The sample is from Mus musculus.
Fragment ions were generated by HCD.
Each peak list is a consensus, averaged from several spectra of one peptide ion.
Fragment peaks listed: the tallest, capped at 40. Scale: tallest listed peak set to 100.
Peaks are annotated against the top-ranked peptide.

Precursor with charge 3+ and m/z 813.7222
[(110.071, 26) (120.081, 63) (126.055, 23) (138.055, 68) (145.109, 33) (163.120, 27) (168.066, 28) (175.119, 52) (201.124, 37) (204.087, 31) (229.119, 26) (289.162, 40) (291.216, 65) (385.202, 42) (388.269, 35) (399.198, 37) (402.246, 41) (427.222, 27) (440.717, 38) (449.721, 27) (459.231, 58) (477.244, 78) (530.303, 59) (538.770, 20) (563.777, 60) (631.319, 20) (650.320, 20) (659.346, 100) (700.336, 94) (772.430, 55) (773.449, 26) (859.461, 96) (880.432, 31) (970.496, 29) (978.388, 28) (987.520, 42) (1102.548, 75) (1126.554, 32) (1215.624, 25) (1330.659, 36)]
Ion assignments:
- 145.11: whole tag
- 175.12: y1
- 201.12: internal SI
- 229.12: internal LD
- 289.16: y2
- 402.25: y3
- 427.22: internal PTLD
- 459.23: b4-18
- 477.24: b4
- 530.30: y4
- 631.32: b6
- 659.35: y5
- 700.34: b7-98
- 772.43: y6
- 859.46: y7
- 970.50: y8-17
- 987.52: y8
- 1102.55: y9
- 1126.55: b11-98
- 1215.62: y10
- 1330.66: y11
Sequence: (itraq4)-TGSSPGS(ph)PTLDIDQSIEQLNR - 98%
PTMs: an iTRAQ 4-plex tag on the N-terminus and phosphorylation on S7
Formula: C95[13C]3H164N28[15N]O41P
Backbone bonds with an ion: 13 of 20
Protein: Tensin-3 (Tns3, Q5SSZ5)
Organism: Mus musculus
Residues whose order the peaks leave open: T1-S4, P5-G6, S7-L10